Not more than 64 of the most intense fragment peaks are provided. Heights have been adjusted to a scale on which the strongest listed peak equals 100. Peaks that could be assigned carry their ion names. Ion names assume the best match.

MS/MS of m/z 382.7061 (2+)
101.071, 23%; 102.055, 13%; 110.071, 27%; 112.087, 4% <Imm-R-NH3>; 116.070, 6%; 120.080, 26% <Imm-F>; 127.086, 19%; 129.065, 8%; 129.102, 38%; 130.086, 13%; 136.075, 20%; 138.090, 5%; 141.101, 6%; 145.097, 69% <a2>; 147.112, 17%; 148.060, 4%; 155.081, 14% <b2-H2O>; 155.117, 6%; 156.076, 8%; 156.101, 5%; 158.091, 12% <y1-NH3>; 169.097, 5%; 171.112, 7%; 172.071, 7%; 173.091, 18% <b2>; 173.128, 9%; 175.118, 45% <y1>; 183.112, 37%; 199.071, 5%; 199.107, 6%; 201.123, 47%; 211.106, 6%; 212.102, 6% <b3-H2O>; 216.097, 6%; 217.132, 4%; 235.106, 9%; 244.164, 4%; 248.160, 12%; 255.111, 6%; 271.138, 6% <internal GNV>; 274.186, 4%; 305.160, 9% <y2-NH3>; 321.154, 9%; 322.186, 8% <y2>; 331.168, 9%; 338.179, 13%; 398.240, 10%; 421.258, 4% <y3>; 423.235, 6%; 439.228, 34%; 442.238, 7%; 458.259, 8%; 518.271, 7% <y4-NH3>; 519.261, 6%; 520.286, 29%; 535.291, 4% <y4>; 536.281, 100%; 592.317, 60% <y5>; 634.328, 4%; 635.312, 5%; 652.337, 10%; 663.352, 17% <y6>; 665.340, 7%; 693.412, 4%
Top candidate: TAGNVFR (0.99)
Mods: none | Formula: C33H53N11O10 | Calculated monoisotopic mass: 763.3977 Da | Bond coverage: 6 of 6 | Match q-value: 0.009 | From protein: t-SNARE coiled-coil homology domain-containing protein (DASC09_048960, A0AAV5QS70) | Location: 260-266

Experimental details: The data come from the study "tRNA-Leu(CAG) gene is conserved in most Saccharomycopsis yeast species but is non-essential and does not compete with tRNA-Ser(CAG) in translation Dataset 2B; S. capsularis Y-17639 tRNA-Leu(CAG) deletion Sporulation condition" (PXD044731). Derived from Saccharomycopsis capsularis. The study asks whether the conserved tRNA-Leu(CAG) gene in Saccharomycopsis yeasts, which translate CUG as serine, contributes to translation, particularly during sporulation. This dataset covers a tRNA-Leu(CAG) deletion strain of S. capsularis grown under sporulation conditions, analysed by shotgun proteomics to check how CUG codons are translated. Sample details: strain: NRRL Y-17639; genotype: tRNA-Leu(CAG) deletion; material: cells; treatment: sporulation condition; medium: YM agar; time: 24 days at 25 °C. enzyme=trypsin. Recorded on Q Exactive. Peaks come from MaxQuant's processed lists, in which most multiply charged fragments are given as 1+.